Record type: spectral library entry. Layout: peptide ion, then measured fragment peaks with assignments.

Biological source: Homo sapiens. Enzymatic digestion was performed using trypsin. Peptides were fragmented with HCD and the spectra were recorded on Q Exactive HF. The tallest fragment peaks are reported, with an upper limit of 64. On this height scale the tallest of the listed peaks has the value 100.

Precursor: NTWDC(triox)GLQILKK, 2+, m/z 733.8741
101.071; I=11 (immonium Q)
102.055; I=10
110.072; I=26
120.081; I=53
129.066; I=8
129.102; I=62 (y1-H2O)
130.065; I=11
130.086; I=21 (y1-NH3)
136.076; I=100
141.103; I=9
143.118; I=10
147.113; I=48 (y1)
159.077; I=8
159.091; I=40 (immonium W)
169.097; I=9
173.129; I=10
175.119; I=29
188.103; I=20 (a2)
199.180; I=13
201.123; I=14
214.119; I=20
216.098; I=17 (b2)
226.118; I=9
227.175; I=9
249.159; I=21
253.092; I=10
260.198; I=16
262.140; I=9
272.171; I=10
275.208; I=19 (y2)
297.159; I=9
388.294; I=28 (y3)
472.249; I=9
501.375; I=24 (y4)
575.337; I=13
578.772; I=10
622.826; I=18
629.430; I=21 (y5)
643.332; I=12
668.367; I=18
669.313; I=15
686.383; I=31
711.343; I=14
724.911; I=23
725.397; I=9
745.882; I=10
757.410; I=8
760.379; I=10
799.543; I=12 (y7)
821.445; I=20
849.444; I=52
895.478; I=8
950.529; I=19 (y8)
1017.537; I=8
1065.564; I=21 (y9)
1074.567; I=9
1076.558; I=20
1105.527; I=17
1147.599; I=12
1244.659; I=15
1251.638; I=17 (y10)
1328.662; I=11
1329.667; I=11
1330.674; I=12
Estimated confidence: 0.90

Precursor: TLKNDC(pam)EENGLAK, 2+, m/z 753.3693
129.103; I=100 (y1-H2O)
130.086; I=6 (y1-NH3)
147.113; I=18 (y1)
187.144; I=45 (a2)
200.139; I=4 (y2-H2O)
205.450; I=2
205.467; I=2
215.140; I=8 (b2)
218.128; I=2
218.150; I=24 (y2)
242.184; I=4 (internal-LK)
272.171; I=5
276.169; I=5
303.412; I=3
331.233; I=3 (y3)
343.233; I=4 (b3)
358.171; I=4 (internal-KND)
388.255; I=9 (y4)
439.261; I=2 (b4-H2O)
457.278; I=8 (b4)
502.297; I=10 (y5)
572.305; I=6 (b5)
588.247; I=6 (b10 2+)
631.341; I=9 (y6)
637.284; I=3 (y11-H2O 2+)
637.790; I=9 (y11-NH3 2+)
646.302; I=73 (y11 2+)
651.787; I=2
689.340; I=2
702.846; I=10 (y12 2+)
703.337; I=6
708.319; I=6
727.334; I=3
731.346; I=3
735.840; I=3
736.338; I=4
744.365; I=8 (precursor-H2O 2+)
744.856; I=18 (precursor-NH3 2+)
760.376; I=6 (y7)
790.297; I=2
875.394; I=3 (b7)
934.429; I=19 (y8)
961.358; I=4
1004.430; I=3 (b8)
1032.426; I=3 (y9-NH3)
1049.459; I=21 (y9)
1057.425; I=2
1074.444; I=4
1096.688; I=2
1118.469; I=3 (b9)
1145.494; I=7 (y10-H2O)
1146.488; I=8 (y10-NH3)
1147.474; I=3
1163.502; I=63 (y10)
1175.487; I=4 (b10)
1271.577; I=2 (b11-NH3)
1273.578; I=2 (y11-H2O)
1274.563; I=5 (y11-NH3)
1275.549; I=3
1288.577; I=5 (b11)
1291.593; I=19 (y11)
1342.589; I=2 (b12-NH3)
1359.598; I=3 (b12)
1360.602; I=3 (b12 M+1)
Estimated confidence: 0.90